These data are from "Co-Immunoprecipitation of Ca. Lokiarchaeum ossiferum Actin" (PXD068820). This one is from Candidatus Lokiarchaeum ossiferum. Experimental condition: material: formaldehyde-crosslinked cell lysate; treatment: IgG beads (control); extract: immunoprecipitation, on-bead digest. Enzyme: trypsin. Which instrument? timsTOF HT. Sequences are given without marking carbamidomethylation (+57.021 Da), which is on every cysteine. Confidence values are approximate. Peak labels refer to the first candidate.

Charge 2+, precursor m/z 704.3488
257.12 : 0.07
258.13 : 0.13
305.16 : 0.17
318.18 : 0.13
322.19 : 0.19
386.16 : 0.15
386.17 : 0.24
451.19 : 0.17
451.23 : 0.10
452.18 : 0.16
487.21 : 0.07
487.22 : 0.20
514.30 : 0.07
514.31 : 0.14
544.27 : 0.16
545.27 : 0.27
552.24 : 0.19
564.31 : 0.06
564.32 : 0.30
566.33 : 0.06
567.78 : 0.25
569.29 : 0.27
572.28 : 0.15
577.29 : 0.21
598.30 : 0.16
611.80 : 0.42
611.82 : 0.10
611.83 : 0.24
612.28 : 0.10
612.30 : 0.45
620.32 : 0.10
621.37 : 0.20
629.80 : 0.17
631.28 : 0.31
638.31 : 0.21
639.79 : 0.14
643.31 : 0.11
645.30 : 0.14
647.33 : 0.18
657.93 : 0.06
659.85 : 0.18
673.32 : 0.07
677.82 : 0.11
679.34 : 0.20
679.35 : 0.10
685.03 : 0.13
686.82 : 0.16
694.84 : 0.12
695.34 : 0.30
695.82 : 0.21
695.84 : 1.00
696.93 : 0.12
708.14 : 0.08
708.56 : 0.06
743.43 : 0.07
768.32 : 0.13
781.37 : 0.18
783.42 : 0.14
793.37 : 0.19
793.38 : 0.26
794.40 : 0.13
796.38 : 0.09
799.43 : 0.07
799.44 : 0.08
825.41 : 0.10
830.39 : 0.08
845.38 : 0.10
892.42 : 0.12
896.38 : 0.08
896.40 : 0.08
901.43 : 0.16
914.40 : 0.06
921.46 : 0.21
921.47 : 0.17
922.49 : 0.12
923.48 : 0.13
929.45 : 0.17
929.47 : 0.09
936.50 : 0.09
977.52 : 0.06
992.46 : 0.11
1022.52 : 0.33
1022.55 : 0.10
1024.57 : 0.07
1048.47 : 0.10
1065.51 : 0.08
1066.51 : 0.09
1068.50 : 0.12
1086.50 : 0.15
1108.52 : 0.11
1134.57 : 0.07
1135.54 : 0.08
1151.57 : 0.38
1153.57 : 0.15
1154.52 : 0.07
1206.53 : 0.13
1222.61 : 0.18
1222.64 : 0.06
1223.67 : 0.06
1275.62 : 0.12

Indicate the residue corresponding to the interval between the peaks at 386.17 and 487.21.
Measured gap 101.04 versus residue mass 101.05: a match to threonine (T).

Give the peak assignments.
322.19 (y2+), 451.23 (y3+), 564.31 (y4+), 679.34 (y5+), 793.38 (y6+), 921.47 (y7+), 1022.52 (y8+), 1151.57 (y9+), 1222.61 (y10+), 611.80 (y10++), 647.33 (y11++), 257.12 (b3+), 386.17 (b4+), 487.21 (b5+), 1086.50 (b10+), 305.16 (y2-NH3+), 567.78 (y9-NH3++), 1275.62 (y11-H2O+), 638.31 (y11-H2O++), 1068.50 (b10-H2O+), 695.34 (parent-H2O++), 695.84 (parent-NH3++)

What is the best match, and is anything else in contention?
NAAETKNDIEFR
Confidence in the match: confident

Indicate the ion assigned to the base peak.
That peak, m/z 695.84, is parent-NH3++: the whole peptide after loss of ammonia.

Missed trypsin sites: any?
The missed-cleavage count is 1, with no cut after K6.

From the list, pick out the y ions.
y2, y3, y4, y5, y6, y7, y8, y9, y10 and y11.